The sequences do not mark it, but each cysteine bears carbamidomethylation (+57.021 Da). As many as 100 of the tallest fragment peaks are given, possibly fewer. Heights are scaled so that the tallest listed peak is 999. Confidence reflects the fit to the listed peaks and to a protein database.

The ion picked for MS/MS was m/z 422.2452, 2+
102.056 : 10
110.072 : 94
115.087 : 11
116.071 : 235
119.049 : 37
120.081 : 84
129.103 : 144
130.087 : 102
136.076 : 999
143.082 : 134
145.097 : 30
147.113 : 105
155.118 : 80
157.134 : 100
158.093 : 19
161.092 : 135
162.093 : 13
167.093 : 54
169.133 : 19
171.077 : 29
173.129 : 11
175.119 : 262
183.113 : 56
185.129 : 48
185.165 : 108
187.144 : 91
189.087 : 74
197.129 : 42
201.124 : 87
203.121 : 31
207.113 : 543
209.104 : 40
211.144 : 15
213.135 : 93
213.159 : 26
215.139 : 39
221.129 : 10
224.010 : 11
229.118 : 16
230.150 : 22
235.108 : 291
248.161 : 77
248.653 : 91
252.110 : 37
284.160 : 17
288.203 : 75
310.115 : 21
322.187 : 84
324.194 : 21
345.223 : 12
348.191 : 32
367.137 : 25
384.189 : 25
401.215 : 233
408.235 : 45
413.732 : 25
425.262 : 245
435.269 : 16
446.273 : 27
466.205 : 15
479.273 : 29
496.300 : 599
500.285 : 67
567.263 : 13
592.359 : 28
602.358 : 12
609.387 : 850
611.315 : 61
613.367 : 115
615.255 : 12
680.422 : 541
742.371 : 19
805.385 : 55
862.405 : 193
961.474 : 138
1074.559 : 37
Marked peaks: 175.12 = y1 +R; 288.20 = y2 +L; 425.26 = y3 +H; 496.30 = y4 +A; 248.65 = y4++; 609.39 = y5 +L; 680.42 = y6 +A; 235.11 = b2 +YA; 348.19 = b3 +L; 158.09 = y1-NH3; 408.24 = y3-NH3; 479.27 = y4-NH3; 592.36 = y5-NH3; 401.22 = b4-H2O; 207.11 = a2; 413.73 = parent-NH3++; 157.13 = int(AL-CO); 185.13 = int(AL); 209.10 = int(AH); 322.19 = int(LAH); 435.27 = int(LAHL); 110.07 = imm. H; 136.08 = imm. Y
Interpretation: YALAHLR, 99%
Modifications: none | Chemical formula: C39H62N12O9 | Explained intensity: 64% | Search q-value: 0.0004 | Measured neutral mass: 842.476 Da

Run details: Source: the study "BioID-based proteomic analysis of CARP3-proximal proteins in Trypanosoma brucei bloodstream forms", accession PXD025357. Sample species: Trypanosoma brucei. Enzyme: trypsin. Data acquired on Q Exactive. Fragment m/z values are singly charged equivalents where a charge could be assigned, and as recorded otherwise.